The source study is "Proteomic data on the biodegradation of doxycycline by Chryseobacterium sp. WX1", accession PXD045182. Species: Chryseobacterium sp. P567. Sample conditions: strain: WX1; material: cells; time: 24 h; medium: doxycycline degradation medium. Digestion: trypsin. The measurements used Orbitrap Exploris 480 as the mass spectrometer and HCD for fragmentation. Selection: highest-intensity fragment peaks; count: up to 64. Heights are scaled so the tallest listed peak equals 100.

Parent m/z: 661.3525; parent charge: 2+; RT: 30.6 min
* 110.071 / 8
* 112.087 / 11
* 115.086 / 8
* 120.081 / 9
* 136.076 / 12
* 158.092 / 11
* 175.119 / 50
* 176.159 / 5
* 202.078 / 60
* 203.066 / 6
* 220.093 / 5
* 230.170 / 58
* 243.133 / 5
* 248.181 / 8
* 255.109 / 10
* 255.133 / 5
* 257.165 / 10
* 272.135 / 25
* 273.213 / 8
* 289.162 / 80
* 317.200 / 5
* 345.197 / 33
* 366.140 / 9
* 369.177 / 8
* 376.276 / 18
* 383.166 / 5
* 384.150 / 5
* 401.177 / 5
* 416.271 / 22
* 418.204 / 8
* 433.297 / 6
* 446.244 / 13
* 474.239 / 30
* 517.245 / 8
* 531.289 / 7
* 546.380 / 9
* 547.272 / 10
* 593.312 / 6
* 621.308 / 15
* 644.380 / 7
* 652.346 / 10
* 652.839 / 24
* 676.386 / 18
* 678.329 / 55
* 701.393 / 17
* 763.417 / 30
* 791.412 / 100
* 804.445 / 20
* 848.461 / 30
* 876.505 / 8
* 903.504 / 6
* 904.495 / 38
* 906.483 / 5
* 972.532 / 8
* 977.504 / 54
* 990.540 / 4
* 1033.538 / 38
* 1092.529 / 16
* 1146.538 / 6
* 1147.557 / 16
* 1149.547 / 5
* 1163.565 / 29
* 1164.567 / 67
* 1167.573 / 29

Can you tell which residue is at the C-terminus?
That is arginine (R).

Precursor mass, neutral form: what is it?
Multiplying (m/z − 1.00728) by 2 gives a neutral mass of 1320.690 Da.

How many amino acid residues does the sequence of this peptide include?
9 residues.

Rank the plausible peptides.
(tmt)-DEFGLIENR
Assignment confidence: confident, 99%
Runners-up: none found

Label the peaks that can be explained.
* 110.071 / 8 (?)
* 112.087 / 11 (imm(R-NH3))
* 115.086 / 8 (?)
* 120.081 / 9 (imm(F))
* 136.076 / 12 (?)
* 158.092 / 11 (y1-NH3)
* 175.119 / 50 (y1)
* 176.159 / 5 (?)
* 202.078 / 60 (?)
* 203.066 / 6 (?)
* 220.093 / 5 (?)
* 230.170 / 58 (intact tag)
* 243.133 / 5 (int(IE))
* 248.181 / 8 (?)
* 255.109 / 10 (?)
* 255.133 / 5 (?)
* 257.165 / 10 (?)
* 272.135 / 25 (y2-NH3)
* 273.213 / 8 (?)
* 289.162 / 80 (y2)
* 317.200 / 5 (a1)
* 345.197 / 33 (b1)
* 366.140 / 9 (?)
* 369.177 / 8 (?)
* 376.276 / 18 (?)
* 383.166 / 5 (?)
* 384.150 / 5 (?)
* 401.177 / 5 (y3-NH3)
* 416.271 / 22 (?)
* 418.204 / 8 (y3)
* 433.297 / 6 (?)
* 446.244 / 13 (a2)
* 474.239 / 30 (b2)
* 517.245 / 8 (?)
* 531.289 / 7 (y4)
* 546.380 / 9 (?)
* 547.272 / 10 (?)
* 593.312 / 6 (a3)
* 621.308 / 15 (b3)
* 644.380 / 7 (?)
* 652.346 / 10 (precursor-H2O²⁺)
* 652.839 / 24 (precursor-NH3²⁺)
* 676.386 / 18 (?)
* 678.329 / 55 (b4)
* 701.393 / 17 (y6)
* 763.417 / 30 (a5)
* 791.412 / 100 (b5)
* 804.445 / 20 (?)
* 848.461 / 30 (y7)
* 876.505 / 8 (a6)
* 903.504 / 6 (?)
* 904.495 / 38 (b6)
* 906.483 / 5 (?)
* 972.532 / 8 (?)
* 977.504 / 54 (y8)
* 990.540 / 4 (?)
* 1033.538 / 38 (b7)
* 1092.529 / 16 (?)
* 1146.538 / 6 (?)
* 1147.557 / 16 (?)
* 1149.547 / 5 (?)
* 1163.565 / 29 (?)
* 1164.567 / 67 (?)
* 1167.573 / 29 (?)